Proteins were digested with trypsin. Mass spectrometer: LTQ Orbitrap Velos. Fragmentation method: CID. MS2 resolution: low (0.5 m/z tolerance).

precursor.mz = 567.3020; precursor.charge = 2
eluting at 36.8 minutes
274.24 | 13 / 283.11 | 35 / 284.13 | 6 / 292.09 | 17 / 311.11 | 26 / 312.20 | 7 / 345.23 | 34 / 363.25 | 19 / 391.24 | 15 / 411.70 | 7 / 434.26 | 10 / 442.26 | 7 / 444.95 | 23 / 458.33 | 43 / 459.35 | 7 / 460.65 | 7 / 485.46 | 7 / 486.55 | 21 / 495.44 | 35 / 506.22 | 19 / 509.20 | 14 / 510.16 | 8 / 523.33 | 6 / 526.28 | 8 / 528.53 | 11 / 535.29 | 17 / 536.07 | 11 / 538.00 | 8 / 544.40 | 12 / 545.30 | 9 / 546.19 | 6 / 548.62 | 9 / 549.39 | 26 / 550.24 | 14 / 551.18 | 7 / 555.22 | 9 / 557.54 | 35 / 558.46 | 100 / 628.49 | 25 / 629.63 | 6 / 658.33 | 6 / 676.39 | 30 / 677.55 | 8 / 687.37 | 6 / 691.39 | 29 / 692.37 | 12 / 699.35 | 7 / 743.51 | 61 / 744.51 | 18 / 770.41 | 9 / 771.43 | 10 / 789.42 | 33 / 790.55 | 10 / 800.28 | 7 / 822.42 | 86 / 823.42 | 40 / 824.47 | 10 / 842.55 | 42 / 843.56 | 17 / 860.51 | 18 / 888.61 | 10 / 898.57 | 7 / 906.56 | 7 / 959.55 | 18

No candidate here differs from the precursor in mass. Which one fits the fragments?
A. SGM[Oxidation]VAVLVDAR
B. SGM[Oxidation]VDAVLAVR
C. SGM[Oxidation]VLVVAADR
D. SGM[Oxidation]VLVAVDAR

Answer B: SGM[Oxidation]VDAVLAVR. b and y ions matched to peaks: 9 for A, 16 for B, 7 for C and 9 for D.

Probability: 0.99
Interpreted peaks: 274.24 -> y(2), 292.09 -> b(3), 345.23 -> y(3), 363.25 -> a(4), 391.24 -> b(4), 458.33 -> y(4), 459.35 -> y(4) iso1, 495.44 -> y(9)++, 506.22 -> b(5), 557.54 -> y(5), 558.46 -> precursor-H2O++, 628.49 -> y(6), 629.63 -> y(6) iso1, 658.33 -> b(7)-H2O, 676.39 -> b(7), 677.55 -> b(7) iso1, 743.51 -> y(7), 744.51 -> y(7) iso1, 771.43 -> b(8)-H2O, 789.42 -> b(8), 790.55 -> b(8) iso1, 842.55 -> y(8), 843.56 -> y(8) iso1, 860.51 -> b(9), 959.55 -> b(10)